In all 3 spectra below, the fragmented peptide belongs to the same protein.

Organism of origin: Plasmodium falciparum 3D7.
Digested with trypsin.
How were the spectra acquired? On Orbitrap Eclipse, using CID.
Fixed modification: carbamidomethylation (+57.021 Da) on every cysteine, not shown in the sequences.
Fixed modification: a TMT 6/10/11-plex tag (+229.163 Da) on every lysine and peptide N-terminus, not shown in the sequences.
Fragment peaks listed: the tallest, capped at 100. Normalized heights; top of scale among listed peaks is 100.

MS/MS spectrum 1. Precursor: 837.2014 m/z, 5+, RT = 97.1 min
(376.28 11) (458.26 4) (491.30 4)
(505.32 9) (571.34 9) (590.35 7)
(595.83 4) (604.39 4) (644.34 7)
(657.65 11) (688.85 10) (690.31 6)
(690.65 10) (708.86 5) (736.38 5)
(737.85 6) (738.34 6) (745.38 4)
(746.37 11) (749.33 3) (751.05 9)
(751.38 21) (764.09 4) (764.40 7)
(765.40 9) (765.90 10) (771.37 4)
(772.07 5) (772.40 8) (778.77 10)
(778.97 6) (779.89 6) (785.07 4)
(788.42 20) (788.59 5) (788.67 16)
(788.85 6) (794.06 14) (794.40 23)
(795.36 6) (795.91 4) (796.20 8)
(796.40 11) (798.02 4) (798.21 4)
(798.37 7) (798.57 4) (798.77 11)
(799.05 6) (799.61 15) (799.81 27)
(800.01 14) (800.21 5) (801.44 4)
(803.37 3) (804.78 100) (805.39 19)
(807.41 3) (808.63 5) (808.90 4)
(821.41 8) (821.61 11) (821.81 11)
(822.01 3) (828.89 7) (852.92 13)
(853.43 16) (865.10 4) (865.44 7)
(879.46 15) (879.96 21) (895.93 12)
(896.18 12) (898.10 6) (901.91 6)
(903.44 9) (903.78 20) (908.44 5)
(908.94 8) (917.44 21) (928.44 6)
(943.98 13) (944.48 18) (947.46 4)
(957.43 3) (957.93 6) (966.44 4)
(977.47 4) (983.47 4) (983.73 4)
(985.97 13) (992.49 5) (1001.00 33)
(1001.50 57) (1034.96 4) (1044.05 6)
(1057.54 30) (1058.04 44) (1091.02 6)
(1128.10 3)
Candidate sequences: {"NNIPQGYRDELVEENIHENVDMLQNRCS(ph)EK": "very strong, 99%"}
Interpreted peaks:
- 376.28: y1
- 458.26: b2
- 505.32: y2
- 571.34: b3
- 644.34: b9^2+
- 688.85: y9-98^2+
- 690.31: y14^3+
- 690.65: y14^3+ isotope
- 708.86: b10^2+
- 737.85: y9^2+
- 738.34: y9^2+ isotope
- 746.37: y10-98^2+
- 751.05: b17^3+
- 751.38: b17^3+ isotope
- 765.40: b11^2+
- 765.90: b11^2+ isotope
- 794.06: b18^3+
- 794.40: b18^3+ isotope
- 795.36: y10^2+
- 852.92: y12-98^2+
- 853.43: y12-98^2+ isotope
- 865.10: b20^3+
- 865.44: b20^3+ isotope
- 879.46: b13^2+
- 879.96: b13^2+ isotope
- 901.91: y12^2+
- 903.44: b21^3+
- 903.78: b21^3+ isotope
- 917.44: y13-98^2+
- 943.98: b14^2+
- 944.48: b14^2+ isotope
- 957.43: y13-18^2+
- 957.93: y13-18^2+ isotope
- 966.44: y13^2+
- 985.97: y14-98^2+
- 992.49: b15-17^2+
- 1001.00: b15^2+
- 1001.50: b15^2+ isotope
- 1034.96: y14^2+
- 1057.54: b16^2+
- 1058.04: b16^2+ isotope

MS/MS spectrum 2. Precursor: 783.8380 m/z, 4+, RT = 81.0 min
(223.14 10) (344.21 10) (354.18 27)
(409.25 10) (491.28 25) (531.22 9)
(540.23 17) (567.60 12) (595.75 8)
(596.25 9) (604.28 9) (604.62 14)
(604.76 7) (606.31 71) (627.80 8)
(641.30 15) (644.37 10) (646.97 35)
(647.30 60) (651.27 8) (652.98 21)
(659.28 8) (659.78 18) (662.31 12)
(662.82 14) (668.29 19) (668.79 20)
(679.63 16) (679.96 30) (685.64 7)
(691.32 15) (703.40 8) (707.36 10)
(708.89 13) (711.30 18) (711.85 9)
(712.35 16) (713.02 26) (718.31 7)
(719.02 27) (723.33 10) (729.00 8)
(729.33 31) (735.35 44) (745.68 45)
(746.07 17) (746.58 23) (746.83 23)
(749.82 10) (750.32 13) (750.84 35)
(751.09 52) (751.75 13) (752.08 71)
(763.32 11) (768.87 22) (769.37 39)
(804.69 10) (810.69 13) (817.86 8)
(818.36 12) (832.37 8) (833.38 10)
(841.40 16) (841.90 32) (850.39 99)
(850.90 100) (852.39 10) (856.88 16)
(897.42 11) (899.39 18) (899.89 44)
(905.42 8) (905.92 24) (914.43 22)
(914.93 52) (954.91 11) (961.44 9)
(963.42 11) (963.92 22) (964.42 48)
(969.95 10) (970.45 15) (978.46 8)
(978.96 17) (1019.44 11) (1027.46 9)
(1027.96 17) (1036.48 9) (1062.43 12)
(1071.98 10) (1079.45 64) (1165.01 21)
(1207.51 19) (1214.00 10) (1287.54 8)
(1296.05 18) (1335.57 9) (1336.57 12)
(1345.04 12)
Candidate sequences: {"NFDEDNDQQYNVS(ph)FERDFDNRR": "very strong, 99%"}
Interpreted peaks:
- 223.14: y3^2+
- 344.21: b1
- 354.18: y5^2+
- 491.28: b2
- 606.31: b3
- 627.80: y9^2+
- 662.31: y10-98^2+
- 662.82: y10-98^2+ isotope
- 707.36: y5
- 711.30: y10^2+
- 711.85: y11-98^2+
- 735.35: b4
- 768.87: y12-98^2+
- 769.37: y12-98^2+ isotope
- 817.86: y12^2+
- 818.36: y12^2+ isotope
- 832.37: b5-18
- 899.39: y13^2+
- 914.43: y14-98^2+
- 954.91: y14-17^2+
- 963.42: y14^2+
- 963.92: y14^2+ isotope
- 964.42: b6
- 978.46: y15-98^2+
- 978.96: y15-98^2+ isotope
- 1062.43: b7-17
- 1079.45: b7
- 1207.51: b8
- 1335.57: b9
- 1336.57: b9 isotope

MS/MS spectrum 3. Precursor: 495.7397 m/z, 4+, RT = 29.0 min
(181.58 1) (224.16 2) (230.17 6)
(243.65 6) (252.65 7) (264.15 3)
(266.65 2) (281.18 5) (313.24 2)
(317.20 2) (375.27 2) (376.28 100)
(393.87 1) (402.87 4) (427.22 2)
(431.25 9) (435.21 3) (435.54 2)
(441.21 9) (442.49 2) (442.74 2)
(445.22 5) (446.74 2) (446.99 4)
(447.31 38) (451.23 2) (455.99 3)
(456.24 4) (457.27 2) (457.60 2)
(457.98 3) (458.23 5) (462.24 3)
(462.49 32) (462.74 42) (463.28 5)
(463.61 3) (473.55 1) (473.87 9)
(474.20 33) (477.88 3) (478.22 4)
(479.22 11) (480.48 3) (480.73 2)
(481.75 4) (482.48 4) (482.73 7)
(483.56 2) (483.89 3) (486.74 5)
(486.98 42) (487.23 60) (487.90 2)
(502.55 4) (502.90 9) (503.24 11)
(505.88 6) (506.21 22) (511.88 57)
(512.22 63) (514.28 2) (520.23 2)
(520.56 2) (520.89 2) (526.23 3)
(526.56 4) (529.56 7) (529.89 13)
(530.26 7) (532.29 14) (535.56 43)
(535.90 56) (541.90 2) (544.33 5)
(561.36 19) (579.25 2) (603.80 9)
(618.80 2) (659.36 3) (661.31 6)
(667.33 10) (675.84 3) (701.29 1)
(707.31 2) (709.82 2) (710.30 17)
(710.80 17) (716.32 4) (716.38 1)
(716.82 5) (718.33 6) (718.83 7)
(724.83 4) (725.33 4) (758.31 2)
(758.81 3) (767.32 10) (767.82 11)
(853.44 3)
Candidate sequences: {"SNTPSHHS(ph)FDNAK": "very strong, 99%"}
Interpreted peaks:
- 224.16: y2^2+
- 230.17: whole tag
- 281.18: y3^2+
- 317.20: b1
- 376.28: y1
- 427.22: b6^2+
- 431.25: b2
- 446.74: y6-98^2+
- 447.31: y2
- 473.87: b10^3+
- 483.56: y10^3+
- 483.89: y10^3+ isotope
- 511.88: b11^3+
- 512.22: b11^3+ isotope
- 514.28: b3-18
- 530.26: b8-98^2+
- 532.29: b3
- 535.56: b12^3+
- 535.90: b12^3+ isotope
- 544.33: y3-17
- 561.36: y3
- 579.25: b8^2+
- 603.80: b9-98^2+
- 659.36: y4-17
- 661.31: b10-98^2+
- 675.84: y10-98^2+
- 701.29: b10-18^2+
- 710.30: b10^2+
- 710.80: b10^2+ isotope
- 716.32: y10-17^2+
- 716.38: b5
- 716.82: y10-17^2+ isotope
- 718.33: b11-98^2+
- 718.83: b11-98^2+ isotope
- 724.83: y10^2+
- 725.33: y10^2+ isotope
- 758.31: b11-18^2+
- 758.81: b11-17^2+
- 767.32: b11^2+
- 767.82: b11^2+ isotope
- 853.44: b6

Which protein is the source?
GYF domain-containing protein (PF3D7_0604500, C6KSP3).